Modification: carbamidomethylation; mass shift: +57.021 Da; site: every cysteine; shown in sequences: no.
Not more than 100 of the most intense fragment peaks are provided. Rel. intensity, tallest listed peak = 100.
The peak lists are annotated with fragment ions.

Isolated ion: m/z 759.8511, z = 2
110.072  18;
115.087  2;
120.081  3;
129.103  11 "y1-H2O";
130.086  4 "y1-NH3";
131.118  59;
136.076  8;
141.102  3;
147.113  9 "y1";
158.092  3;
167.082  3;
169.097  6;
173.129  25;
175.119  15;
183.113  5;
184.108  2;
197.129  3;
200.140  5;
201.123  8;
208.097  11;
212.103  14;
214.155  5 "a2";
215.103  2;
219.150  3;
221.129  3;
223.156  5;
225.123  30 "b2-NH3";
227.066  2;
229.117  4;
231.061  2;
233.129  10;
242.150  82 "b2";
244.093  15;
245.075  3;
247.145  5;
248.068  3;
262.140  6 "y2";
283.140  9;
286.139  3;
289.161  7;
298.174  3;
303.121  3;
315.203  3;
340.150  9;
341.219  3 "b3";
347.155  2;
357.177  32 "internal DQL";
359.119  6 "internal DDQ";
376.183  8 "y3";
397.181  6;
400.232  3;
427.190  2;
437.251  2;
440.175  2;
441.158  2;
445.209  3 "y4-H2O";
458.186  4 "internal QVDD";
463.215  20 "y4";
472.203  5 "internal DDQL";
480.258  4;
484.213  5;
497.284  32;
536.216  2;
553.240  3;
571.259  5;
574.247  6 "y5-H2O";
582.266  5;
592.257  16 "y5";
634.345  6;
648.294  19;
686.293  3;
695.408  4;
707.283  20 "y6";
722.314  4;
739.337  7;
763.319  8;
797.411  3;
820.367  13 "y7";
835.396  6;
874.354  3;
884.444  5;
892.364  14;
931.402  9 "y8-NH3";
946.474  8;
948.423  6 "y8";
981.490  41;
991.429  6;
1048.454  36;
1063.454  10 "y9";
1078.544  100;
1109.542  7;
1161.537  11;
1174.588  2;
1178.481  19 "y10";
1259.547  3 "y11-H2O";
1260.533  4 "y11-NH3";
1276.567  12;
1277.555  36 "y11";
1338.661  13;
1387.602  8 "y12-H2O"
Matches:
1) LQVDDQLDESNDK (very high, 99%)
Formula: C61H99N17O28; Calculated monoisotopic mass: 1517.6845 Da; Bonds covered: 11 of 12; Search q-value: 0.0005; Neutral mass: 1517.688 Da; Stretches of unproven order: L1-Q2

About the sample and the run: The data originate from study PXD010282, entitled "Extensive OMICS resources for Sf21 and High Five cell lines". Species in the dataset: Spodoptera frugiperda and Trichoplusia ni. Experimental condition: strain: Sf21; material: cells; extract: tryptic peptides, high pH reversed-phase prefractionated; method: MaxQuant Andromeda peak list, HCD FTMS. Proteolytic enzyme: trypsin. Processing: isotope clusters collapsed and converted to charge 1; other peaks left as measured.